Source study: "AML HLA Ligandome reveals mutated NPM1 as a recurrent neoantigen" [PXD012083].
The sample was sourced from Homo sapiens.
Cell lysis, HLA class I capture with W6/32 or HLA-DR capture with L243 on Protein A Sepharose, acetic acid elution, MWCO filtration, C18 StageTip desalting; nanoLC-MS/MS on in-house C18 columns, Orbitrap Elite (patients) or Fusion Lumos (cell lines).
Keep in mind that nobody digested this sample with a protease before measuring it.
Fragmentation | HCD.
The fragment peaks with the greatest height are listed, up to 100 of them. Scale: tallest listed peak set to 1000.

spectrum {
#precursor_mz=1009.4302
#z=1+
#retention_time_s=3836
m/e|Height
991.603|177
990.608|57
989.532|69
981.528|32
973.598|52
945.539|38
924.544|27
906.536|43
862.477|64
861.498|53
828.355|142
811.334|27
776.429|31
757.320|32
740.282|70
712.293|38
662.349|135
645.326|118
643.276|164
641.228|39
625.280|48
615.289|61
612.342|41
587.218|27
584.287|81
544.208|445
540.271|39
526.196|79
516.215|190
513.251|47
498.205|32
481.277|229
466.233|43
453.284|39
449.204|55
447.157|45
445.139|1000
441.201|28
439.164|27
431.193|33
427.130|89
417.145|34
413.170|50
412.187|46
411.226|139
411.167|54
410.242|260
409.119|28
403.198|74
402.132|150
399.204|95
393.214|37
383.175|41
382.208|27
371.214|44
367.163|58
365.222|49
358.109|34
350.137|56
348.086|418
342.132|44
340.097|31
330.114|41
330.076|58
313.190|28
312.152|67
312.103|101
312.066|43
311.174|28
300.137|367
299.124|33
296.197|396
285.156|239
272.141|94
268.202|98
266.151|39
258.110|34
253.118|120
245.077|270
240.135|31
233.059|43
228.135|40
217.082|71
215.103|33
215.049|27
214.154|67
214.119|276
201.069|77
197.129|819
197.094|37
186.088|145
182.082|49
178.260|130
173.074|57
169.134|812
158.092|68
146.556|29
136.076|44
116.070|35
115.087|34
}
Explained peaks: 136.076 is Imm-Y, 182.082 is y1, 217.082 is a2, 245.077 is b2, 253.118 is y2, 285.156 is int(VNA), 296.197 is int(PVV), 300.137 is int(CPV), 312.103 is int(ECP-H2O), 313.190 is int(VVN), 330.114 is int(ECP), 348.086 is b3, 367.163 is y3, 399.204 is int(CPVV), 410.242 is int(PVVN), 417.145 is a4, 427.130 is b4-H2O, 445.139 is b4, 449.204 is y4-NH3, 466.233 is y4, 481.277 is int(PVVNA), 516.215 is a5, 526.196 is b5-H2O, 544.208 is b5, 643.276 is b6, 645.326 is y6-NH3, 662.349 is y6, 757.320 is b7, 811.334 is b8-NH3, 828.355 is b8
ID: DECPVVNAY
Assignment confidence: 99%
Calculated monoisotopic mass: 1008.4222 Da
Precursor mass error: +0.7 ppm
Backbone bonds with an ion: 7 of 8
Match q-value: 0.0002
Protein match: Condensin complex subunit 3 (NCAPG, Q9BPX3)
Protein's organism: Homo sapiens
Neutral mass: 1008.423 Da
Residues the ladder does not order: D1-E2